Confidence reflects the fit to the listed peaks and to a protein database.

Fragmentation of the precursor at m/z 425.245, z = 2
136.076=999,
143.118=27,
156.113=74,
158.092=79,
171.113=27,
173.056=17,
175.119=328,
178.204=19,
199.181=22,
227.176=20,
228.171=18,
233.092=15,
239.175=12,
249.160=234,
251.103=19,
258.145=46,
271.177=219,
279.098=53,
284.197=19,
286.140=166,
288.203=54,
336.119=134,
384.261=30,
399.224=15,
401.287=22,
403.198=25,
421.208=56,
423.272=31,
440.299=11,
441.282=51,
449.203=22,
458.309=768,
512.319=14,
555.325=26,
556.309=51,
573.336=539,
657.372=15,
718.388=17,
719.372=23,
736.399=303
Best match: LYDGLLR, 99%
Molecular formula: C39H64N10O11 | Calculated mass: 848.4756 Da | Bonds covered: 6 of 6 | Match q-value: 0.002 | Observed mass: 848.475 Da | Stretches of unproven order: none
What each peak is: 136.076 [imm. Y] | 458.309 [y4] | 573.336 [y5] | 175.119 [y1] | 736.399 [y6] | 249.160 [a2] | 271.177 [y2-NH3] | 286.140 [int. DGL] | 336.119 [int. YDG] | 158.092 [y1-NH3] | 421.208 [a4] | 288.203 [y2] | 279.098 [int. YD] | 556.309 [y5-NH3] | 441.282 [y4-NH3] | 384.261 [y3-NH3] | 171.113 [int. GL] | 143.118 [int. GL-CO] | 555.325 [y5-H2O] | 719.372 [y6-NH3] | 449.203 [b4] | 401.287 [y3] | 199.181 [int. LL-CO] | 227.176 [int. LL] | 284.197 [int. GLL] | 251.103 [int. YD-CO] | 173.056 [int. DG] | 718.388 [y6-H2O] | 399.224 [int. DGLL] | 440.299 [y4-H2O]

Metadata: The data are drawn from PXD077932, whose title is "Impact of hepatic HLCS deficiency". The sample was taken from Mus musculus. For digestion, trypsin was used. Fragmentation was carried out by HCD, with Orbitrap Fusion Lumos as the instrument.